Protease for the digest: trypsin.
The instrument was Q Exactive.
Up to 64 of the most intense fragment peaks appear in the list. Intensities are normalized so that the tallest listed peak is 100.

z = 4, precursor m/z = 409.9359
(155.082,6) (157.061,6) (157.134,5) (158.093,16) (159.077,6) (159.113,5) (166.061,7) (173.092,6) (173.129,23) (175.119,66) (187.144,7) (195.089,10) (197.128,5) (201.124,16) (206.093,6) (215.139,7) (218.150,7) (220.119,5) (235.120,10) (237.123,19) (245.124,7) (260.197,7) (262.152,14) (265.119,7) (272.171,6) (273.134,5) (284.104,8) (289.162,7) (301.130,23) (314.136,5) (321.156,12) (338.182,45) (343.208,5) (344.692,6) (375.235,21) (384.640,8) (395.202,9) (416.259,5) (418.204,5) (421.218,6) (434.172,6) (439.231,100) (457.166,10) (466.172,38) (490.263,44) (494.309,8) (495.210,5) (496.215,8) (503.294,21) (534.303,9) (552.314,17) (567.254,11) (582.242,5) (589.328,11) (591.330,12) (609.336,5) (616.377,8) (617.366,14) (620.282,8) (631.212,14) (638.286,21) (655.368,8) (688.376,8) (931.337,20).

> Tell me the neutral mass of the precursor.
Take the m/z, subtract 1.00728, multiply what remains by 4, and you get 1635.714 Da.

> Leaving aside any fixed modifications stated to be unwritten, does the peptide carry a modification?
Affirmative: oxidation on M6.

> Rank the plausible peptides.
{"YHGHSM(+15.99)SDPGLTYR": "very high, 99%"}

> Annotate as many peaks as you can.
155.082 is internal PG; 158.093 is y1-NH3+; 175.119 is y1+; 187.144 is internal LT-CO; 195.089 is internal HG; 197.128 is internal LT-H2O; 215.139 is internal LT; 220.119 is y3++; 237.123 is internal TY-CO; 265.119 is internal TY; 273.134 is a2+; 301.130 is b2+; 321.156 is y2-NH3+; 338.182 is y2+; 344.692 is y6-H2O++; 421.218 is y3-H2O+; 439.231 is y3+; 457.166 is b8-H2O++; 466.172 is b8++; 495.210 is b4+; 534.303 is y4-H2O+; 552.314 is y4+; 582.242 is b5+; 591.330 is y5-H2O+; 609.336 is y5+; 688.376 is y6-H2O+; 931.337 is b8+